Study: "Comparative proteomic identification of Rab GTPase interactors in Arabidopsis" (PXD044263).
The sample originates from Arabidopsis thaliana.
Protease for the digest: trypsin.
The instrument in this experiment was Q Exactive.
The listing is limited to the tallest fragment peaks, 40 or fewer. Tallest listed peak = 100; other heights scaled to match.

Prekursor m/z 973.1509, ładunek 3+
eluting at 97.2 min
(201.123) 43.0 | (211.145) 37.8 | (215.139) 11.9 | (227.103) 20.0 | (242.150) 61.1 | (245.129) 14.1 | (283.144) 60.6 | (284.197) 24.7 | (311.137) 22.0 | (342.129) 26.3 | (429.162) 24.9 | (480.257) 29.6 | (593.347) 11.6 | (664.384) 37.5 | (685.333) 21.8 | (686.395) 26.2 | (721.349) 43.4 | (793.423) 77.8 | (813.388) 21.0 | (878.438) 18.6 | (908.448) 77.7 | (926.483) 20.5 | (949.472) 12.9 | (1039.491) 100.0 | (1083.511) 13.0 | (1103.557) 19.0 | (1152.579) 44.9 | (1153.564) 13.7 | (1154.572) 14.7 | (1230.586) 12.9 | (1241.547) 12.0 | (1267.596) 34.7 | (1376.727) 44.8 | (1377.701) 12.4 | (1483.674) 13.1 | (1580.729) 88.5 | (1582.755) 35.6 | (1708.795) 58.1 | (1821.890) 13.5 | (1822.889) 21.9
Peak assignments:
201.12,LS internal
242.15,LQ internal
284.20,b3
429.16,PSED internal
480.26,y4
593.35,y5
664.38,y6
793.42,y7
908.45,y8
1039.49,y9
1152.58,y10
1267.60,y11
1483.67,y13
1580.73,y14
1708.80,y16
1821.89,y17
1822.89,y17 M+1
First choice: GLLQLYEAAHLGAPSEDIMDEALSFAR
ID confidence: almost certain
PTMs: none | Monoisotopic mass: 2916.4328 Da | Error: -0.6 ppm | Backbone bonds with an ion: 13 of 26 | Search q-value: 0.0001 | Observed mass: 2916.431 Da | Order not fixed by the main ion series: G1-L3, Q4-H10, G12-A13, S15-E16, S24-R27